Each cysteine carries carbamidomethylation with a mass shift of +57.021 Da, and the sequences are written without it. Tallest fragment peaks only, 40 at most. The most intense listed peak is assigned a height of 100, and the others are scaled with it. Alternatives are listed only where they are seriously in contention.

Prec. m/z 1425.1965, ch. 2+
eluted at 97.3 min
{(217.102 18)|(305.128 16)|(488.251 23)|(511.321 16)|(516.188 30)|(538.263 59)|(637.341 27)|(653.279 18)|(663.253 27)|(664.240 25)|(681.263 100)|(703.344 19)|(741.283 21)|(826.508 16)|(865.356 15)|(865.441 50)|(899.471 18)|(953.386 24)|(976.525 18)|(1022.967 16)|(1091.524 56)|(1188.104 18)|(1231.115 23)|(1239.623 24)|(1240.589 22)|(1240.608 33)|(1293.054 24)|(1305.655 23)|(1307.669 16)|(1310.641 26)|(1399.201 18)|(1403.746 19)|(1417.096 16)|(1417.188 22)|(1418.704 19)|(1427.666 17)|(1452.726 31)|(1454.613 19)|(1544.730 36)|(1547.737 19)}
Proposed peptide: CQSTGFPSLITIFSAPNYLDVYNNK
Reliability: highly likely, 90%
Modified residues: only the fixed ones | Chemical formula: C129H193N31O40S | Theoretical neutral mass: 2848.3742 Da | Mass error: +1.5 ppm | Matched intensity: 53% | Neutral mass: 2848.378 Da | Order taken from the database: C1-F6, P7-S8, T11-I12, P16-Y18, L19-D20, Y22-K25
Fragment assignments: 488.251 is int(PNYL), 516.188 is b5-H2O, 538.263 is y4, 637.341 is y5, 663.253 is b6-H2O, 664.240 is b6-NH3, 681.263 is b6, 865.356 is b8, 865.441 is y7, 1091.524 is b10, 1239.623 is y10, 1305.655 is b12, 1310.641 is y11, 1452.726 is b13, 1544.730 is y13

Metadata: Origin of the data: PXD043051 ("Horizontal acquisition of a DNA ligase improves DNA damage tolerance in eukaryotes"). The sample analysed here came from Adineta vaga. Experimental condition: material: whole animal soluble protein extract. For digestion, trypsin was used. The experiment used timsTOF Pro as its mass spectrometer.